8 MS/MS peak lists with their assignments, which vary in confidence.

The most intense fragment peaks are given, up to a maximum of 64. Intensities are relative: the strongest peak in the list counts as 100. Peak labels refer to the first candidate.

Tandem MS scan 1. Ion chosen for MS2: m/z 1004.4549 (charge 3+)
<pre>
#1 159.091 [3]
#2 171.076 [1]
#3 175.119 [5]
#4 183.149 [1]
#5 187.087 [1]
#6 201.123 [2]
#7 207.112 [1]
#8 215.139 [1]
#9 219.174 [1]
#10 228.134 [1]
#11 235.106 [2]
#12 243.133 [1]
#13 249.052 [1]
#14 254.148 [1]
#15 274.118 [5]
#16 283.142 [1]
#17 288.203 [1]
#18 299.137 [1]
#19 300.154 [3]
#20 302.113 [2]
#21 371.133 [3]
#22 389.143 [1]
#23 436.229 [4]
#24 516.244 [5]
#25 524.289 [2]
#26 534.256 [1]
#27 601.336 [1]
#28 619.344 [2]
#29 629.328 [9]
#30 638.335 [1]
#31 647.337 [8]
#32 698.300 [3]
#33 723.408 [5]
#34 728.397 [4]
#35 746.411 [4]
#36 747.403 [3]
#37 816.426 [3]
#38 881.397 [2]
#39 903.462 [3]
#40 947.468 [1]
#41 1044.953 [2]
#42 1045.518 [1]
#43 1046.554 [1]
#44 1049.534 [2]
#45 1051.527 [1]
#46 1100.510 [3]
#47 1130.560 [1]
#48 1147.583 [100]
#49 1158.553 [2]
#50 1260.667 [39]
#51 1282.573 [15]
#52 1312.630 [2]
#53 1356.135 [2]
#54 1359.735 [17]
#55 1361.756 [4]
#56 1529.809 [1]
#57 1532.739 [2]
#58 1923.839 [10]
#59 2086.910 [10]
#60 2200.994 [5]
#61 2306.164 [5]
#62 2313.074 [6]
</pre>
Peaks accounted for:
m/z 175.119: y1
m/z 698.300: y5
m/z 1282.573: y10
m/z 1923.839: y15
m/z 2086.910: y16
m/z 1100.510: y17^2+
m/z 2313.074: y18
m/z 302.113: b2
m/z 389.143: b3
m/z 371.133: b3-18
m/z 274.118: a2
m/z 159.091: Imm-W
Peptide: DWSFYLLYYTEFTPTEK[+14.0157]DEYAC[+57.0215]R
Chance of being right: 25%
Other possibilities: DWSFYLLYYTEFTPTE[+14.0157]KDEYAC[+57.0215]R (5%)
Positional isomers that this scan does not fully resolve.

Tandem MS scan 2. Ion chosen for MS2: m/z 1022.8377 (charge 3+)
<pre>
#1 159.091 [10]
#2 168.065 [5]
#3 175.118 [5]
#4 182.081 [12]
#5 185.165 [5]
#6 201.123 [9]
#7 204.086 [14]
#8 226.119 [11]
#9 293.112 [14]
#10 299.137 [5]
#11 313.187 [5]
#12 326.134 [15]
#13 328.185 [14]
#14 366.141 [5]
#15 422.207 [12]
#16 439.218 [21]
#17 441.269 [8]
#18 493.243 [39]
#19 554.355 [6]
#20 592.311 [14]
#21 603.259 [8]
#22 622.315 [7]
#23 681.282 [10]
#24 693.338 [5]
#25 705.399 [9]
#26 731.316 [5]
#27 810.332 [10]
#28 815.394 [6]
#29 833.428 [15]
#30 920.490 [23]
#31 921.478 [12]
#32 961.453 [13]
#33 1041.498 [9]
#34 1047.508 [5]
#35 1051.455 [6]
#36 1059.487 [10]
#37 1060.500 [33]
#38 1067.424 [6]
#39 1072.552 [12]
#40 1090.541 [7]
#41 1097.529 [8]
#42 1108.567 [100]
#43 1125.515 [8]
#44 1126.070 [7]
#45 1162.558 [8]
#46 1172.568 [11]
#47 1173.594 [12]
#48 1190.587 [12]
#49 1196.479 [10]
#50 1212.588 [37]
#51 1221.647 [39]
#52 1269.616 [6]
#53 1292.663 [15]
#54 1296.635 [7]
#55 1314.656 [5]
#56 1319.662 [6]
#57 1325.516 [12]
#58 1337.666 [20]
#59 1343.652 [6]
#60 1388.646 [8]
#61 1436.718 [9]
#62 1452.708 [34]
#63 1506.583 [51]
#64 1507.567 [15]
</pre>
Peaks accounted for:
m/z 422.207: y3
m/z 493.243: y4
m/z 592.311: y5
m/z 705.399: y6
m/z 920.490: y8
m/z 1108.567: y10
m/z 1221.647: y11
m/z 1292.663: y12
m/z 1452.708: y13
m/z 603.259: b6
m/z 731.316: b7
m/z 1059.487: b10
m/z 1172.568: b11
m/z 1314.656: b13
m/z 1090.541: y10-18
m/z 1041.498: b10-18
m/z 1296.635: b13-18
Peptide: TEDSGLQTQVIAAATQC[+57.0215]ALSTSQLVAC[+71.0371]TK
Chance of being right: 75%

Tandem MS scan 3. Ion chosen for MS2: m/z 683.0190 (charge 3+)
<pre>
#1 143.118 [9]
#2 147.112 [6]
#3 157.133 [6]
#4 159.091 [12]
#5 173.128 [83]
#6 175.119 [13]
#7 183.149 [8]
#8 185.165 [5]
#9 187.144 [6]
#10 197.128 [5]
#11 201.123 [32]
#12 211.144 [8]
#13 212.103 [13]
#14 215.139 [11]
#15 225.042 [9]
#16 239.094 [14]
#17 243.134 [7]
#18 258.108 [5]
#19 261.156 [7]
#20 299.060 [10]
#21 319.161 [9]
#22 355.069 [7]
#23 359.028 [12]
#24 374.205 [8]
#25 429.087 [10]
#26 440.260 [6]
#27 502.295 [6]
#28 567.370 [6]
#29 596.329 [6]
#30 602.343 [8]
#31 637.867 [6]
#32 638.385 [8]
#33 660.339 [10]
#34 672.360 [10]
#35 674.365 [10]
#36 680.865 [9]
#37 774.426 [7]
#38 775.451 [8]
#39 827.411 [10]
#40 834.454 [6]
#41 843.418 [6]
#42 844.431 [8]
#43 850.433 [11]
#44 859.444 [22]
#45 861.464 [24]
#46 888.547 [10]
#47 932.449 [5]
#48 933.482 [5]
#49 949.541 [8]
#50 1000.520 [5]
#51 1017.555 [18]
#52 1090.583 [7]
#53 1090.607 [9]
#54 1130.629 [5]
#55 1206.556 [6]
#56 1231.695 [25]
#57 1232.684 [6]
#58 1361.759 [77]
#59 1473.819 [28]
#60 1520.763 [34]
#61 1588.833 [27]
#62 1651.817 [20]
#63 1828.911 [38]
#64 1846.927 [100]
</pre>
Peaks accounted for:
m/z 147.112: y1
m/z 261.156: y2
m/z 1017.555: y8
m/z 1130.629: y9
m/z 1231.695: y10
m/z 680.865: y11^2+
m/z 1473.819: y12
m/z 1588.833: y13
m/z 859.444: y14^2+
m/z 1846.927: y15
m/z 201.123: b2
m/z 1000.520: y8-17
m/z 672.360: y11-17^2+
m/z 850.433: y14-18^2+
m/z 1828.911: y15-18
m/z 173.128: a2
m/z 187.144: int. TL-28
m/z 197.128: int. TL-18
m/z 215.139: int. TL
m/z 243.134: int. LE
m/z 143.118: Imm-K(ac)
Peptide: SLEEDLETLKSLEK[+42.0106]ENK
Chance of being right: 65%
Other possibilities: SLEEDLETLK[+42.0106]SLEKENK (20%)
Positional isomers that this scan does not fully resolve.
Source protein: Nestin (NES, P48681) | Organism: Homo sapiens

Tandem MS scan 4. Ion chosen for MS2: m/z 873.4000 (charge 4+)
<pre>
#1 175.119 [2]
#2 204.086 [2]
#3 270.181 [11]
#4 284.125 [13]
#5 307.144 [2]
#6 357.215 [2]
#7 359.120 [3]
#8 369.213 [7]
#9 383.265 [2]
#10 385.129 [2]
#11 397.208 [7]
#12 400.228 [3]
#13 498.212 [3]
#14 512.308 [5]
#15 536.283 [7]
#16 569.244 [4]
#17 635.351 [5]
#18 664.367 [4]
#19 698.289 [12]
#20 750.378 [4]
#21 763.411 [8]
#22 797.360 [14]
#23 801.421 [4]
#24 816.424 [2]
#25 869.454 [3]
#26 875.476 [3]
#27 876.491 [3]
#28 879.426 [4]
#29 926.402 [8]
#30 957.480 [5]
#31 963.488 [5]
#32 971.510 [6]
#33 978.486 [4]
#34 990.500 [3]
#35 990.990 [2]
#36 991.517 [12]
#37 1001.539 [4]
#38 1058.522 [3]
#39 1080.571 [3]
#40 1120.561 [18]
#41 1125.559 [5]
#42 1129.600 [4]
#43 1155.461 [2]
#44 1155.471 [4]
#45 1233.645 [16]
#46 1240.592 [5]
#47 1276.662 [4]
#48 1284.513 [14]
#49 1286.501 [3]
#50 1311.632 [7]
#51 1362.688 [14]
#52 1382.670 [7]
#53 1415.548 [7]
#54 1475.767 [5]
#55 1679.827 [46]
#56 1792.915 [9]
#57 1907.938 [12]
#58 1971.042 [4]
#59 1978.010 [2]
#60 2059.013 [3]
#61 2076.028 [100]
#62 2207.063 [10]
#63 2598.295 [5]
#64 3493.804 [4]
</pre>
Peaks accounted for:
m/z 307.144: y2
m/z 750.378: y6
m/z 879.426: y7
m/z 978.486: y8
m/z 1125.559: y9
m/z 1240.592: y10
m/z 1311.632: y11
m/z 1382.670: y12
m/z 1679.827: y15
m/z 1792.915: y16
m/z 1907.938: y17
m/z 2076.028: y19
m/z 2207.063: y20
m/z 385.129: b3
m/z 498.212: b4
m/z 569.244: b5
m/z 698.289: b6
m/z 797.360: b7
m/z 926.402: b8
m/z 1155.471: b10
m/z 1284.513: b11
m/z 1415.548: b12
m/z 2059.013: y19-17
m/z 284.125: int. PAD
m/z 357.215: int. K[+14.0157]DV
m/z 359.120: int. END
m/z 369.213: int. PSLA
m/z 397.208: int. PADL
Peptide: SHC[+57.0215]IAEVENDEMPADLPSLAADFVESK[+14.0157]DVC[+57.0215]K
Chance of being right: 70%
Other possibilities: SHC[+57.0215]IAEVENDEMPADLPSLAADFVESKD[+14.0157]VC[+57.0215]K (10%)
Positional isomers that this scan does not fully resolve.
Source protein: Albumin (ALB, P02768) | Organism: Homo sapiens

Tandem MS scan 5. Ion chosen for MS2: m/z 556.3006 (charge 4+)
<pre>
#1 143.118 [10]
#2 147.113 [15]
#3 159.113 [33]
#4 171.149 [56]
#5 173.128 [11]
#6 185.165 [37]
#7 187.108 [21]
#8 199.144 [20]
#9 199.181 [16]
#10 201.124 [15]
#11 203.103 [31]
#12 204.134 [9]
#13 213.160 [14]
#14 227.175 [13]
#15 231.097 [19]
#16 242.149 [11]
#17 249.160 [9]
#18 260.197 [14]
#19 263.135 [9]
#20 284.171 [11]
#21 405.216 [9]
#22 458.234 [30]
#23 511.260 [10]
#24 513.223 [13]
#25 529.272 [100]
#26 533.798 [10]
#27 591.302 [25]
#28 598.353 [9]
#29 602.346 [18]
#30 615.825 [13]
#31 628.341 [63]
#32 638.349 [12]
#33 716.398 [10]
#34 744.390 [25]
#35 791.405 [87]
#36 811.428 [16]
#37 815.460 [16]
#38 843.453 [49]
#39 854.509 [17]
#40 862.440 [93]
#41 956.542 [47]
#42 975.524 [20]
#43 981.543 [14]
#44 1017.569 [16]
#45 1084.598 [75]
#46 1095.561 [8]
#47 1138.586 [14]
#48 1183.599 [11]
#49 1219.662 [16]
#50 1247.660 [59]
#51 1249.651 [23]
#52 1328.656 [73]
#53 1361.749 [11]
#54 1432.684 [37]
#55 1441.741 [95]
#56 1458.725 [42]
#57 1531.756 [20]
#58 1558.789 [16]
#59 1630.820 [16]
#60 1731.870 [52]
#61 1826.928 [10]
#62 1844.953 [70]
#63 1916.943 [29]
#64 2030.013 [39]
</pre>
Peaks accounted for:
m/z 147.113: y1
m/z 284.171: y2
m/z 458.234: y4
m/z 529.272: y5
m/z 628.341: y6
m/z 791.405: y7
m/z 862.440: y8
m/z 975.524: y9
m/z 1138.586: y10
m/z 231.097: b2
m/z 744.390: b6
m/z 843.453: b7
m/z 956.542: b8
m/z 1084.598: b9
m/z 1247.660: b10
m/z 716.398: b12^2+
m/z 511.260: y5-18
m/z 533.798: b9-18^2+
m/z 615.825: b10-17^2+
m/z 203.103: a2
m/z 815.460: a7
m/z 1219.662: a10
m/z 185.165: int. VI-28
m/z 213.160: int. VI
m/z 242.149: int. IQ
m/z 405.216: int. IQY
m/z 143.118: Imm-K(ac)
Peptide: TENTKK[+42.0106]VIQYLAYVASSHK
Chance of being right: 75%
Other possibilities: TENTK[+42.0106]KVIQYLAYVASSHK (15%)
Positional isomers that this scan does not fully resolve.
Source protein: Myosin-9 (MYH9, P35579) | Organism: Homo sapiens

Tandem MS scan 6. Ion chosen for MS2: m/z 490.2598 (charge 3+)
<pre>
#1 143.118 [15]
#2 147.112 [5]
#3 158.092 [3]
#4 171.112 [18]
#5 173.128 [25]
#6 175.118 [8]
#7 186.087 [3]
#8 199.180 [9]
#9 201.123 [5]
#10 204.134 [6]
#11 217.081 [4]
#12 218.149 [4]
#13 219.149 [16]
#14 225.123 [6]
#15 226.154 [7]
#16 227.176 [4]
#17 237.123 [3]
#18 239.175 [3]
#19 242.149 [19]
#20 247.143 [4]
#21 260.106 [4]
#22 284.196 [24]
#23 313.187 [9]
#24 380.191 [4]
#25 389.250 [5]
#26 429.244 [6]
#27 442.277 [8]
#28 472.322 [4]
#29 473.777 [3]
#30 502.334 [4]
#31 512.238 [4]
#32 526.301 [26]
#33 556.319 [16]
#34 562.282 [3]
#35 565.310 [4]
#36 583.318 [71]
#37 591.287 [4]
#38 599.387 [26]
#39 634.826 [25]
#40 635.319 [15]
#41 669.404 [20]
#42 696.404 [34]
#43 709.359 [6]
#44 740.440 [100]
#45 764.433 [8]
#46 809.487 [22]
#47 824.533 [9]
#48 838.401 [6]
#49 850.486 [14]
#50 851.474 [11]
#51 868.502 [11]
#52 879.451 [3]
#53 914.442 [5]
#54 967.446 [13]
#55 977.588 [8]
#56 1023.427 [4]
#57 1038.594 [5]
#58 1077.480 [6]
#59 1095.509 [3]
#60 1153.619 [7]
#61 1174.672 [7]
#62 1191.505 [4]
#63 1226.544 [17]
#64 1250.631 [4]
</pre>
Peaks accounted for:
m/z 147.112: y1
m/z 218.149: y2
m/z 1038.594: y9
m/z 1153.619: y10
m/z 634.826: y11^2+
m/z 201.123: b2
m/z 1250.631: y11-18
m/z 173.128: a2
Peptide: SIDDLEEK[+14.0157]VAHAK
Chance of being right: 20%
Other possibilities: SIDDLE[+14.0157]EKVAHAK (15%)
Positional isomers that this scan does not fully resolve.

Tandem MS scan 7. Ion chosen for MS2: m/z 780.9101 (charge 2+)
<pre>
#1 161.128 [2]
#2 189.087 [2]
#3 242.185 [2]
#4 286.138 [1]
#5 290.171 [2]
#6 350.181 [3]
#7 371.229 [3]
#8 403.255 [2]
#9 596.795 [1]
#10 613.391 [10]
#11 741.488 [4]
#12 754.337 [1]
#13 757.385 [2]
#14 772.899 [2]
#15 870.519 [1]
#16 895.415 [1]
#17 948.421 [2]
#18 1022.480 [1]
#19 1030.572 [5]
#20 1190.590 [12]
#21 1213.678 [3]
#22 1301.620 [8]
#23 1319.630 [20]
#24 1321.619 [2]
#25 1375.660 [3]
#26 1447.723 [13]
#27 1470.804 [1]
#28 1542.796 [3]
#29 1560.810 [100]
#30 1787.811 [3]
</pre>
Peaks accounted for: -
Peptide: unassigned

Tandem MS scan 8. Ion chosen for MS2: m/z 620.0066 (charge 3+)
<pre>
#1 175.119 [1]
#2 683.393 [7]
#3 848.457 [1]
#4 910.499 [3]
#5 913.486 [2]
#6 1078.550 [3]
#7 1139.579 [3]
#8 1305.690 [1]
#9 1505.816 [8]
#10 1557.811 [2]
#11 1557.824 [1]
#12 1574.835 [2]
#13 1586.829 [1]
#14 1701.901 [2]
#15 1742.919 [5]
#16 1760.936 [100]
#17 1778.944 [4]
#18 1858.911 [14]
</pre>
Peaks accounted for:
m/z 910.499: y8
m/z 1586.829: b16
Peptide: ASAAPKPEPVPVQKGEPK[+27.9949]
Chance of being right: 20%
Other possibilities: ASAAPKPEPVPVQK[+27.9949]GEPK (10%)
Positional isomers that this scan does not fully resolve.

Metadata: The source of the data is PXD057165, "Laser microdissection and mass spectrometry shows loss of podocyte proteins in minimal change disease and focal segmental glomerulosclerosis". The sample material stems from Homo sapiens. Conditions of this sample: material: kidney glomeruli (laser-microdissected, FFPE biopsy); clinical group: membranous nephropathy. Proteolysis: trypsin. The data come from Q Exactive.